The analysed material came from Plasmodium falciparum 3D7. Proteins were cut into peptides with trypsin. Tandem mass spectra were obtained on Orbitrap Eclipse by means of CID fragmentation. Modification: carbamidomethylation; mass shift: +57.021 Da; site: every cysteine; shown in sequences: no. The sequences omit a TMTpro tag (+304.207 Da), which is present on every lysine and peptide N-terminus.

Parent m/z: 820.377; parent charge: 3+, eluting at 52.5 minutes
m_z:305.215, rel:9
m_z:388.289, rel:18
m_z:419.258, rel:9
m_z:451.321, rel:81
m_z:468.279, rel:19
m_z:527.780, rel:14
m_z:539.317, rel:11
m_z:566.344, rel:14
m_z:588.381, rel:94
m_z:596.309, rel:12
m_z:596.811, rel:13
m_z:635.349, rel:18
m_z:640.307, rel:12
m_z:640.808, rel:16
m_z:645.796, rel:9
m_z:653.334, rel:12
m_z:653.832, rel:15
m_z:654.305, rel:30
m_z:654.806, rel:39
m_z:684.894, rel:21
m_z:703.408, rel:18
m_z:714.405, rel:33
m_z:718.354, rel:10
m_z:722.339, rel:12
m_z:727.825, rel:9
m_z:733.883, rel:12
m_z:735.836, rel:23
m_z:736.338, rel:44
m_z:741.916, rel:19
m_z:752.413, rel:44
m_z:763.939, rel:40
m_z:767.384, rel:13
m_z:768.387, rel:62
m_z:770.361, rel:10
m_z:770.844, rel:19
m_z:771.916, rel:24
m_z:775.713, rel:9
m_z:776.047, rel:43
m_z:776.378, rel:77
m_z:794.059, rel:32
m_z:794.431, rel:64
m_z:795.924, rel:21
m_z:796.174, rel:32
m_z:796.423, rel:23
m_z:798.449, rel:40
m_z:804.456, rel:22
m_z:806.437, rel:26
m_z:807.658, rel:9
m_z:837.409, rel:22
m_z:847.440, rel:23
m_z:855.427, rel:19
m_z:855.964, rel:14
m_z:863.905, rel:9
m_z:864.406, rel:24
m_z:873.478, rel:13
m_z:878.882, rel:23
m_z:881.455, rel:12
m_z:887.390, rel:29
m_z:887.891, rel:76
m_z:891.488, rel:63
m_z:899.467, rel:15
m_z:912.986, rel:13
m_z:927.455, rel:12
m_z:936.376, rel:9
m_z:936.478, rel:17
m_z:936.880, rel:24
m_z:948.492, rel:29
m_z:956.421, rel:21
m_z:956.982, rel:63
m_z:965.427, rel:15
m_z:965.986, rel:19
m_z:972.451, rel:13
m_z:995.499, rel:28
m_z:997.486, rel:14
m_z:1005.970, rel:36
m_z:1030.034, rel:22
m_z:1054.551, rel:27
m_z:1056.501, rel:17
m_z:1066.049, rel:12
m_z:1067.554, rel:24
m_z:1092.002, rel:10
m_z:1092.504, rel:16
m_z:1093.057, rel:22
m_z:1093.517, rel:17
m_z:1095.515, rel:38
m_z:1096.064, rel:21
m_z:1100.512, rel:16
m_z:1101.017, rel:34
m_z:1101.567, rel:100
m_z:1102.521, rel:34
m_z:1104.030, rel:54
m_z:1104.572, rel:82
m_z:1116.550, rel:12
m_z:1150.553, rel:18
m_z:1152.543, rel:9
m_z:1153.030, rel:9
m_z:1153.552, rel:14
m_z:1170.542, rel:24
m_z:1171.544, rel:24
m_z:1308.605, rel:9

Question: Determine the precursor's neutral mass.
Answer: The m/z less the proton mass (1.00728), all multiplied by 3, is 2458.109 Da.

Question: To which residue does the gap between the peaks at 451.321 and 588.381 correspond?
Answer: The separation is 137.060, consistent with histidine (H) at residue mass 137.059.

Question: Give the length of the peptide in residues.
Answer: Residue count: 14.

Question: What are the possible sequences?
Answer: {"NFS(+79.97)YEENHYSTDHK": "99%"}

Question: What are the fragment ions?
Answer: tag ion = 305.215 | b1 = 419.258 | y1 = 451.321 | y6++ = 527.780 | y2 = 588.381 | y7++ = 596.309 | y7++ M+1 = 596.811 | b3-H3PO4 = 635.349 | y8++ = 653.334 | y8++ M+1 = 653.832 | b8-H3PO4++ = 654.305 | b8-H3PO4++ M+1 = 654.806 | y3 = 703.408 | b9-H3PO4++ = 735.836 | y4 = 804.456 | y11++ = 863.905 | y5-H2O = 873.478 | b12-H3PO4++ = 887.390 | y5 = 891.488 | b5-H3PO4 = 927.455 | b12++ = 936.376 | y6 = 1054.551 | b6-H3PO4 = 1056.501 | b7-H3PO4 = 1170.542 | b7-H3PO4 M+1 = 1171.544

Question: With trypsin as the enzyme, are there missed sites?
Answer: No missed sites.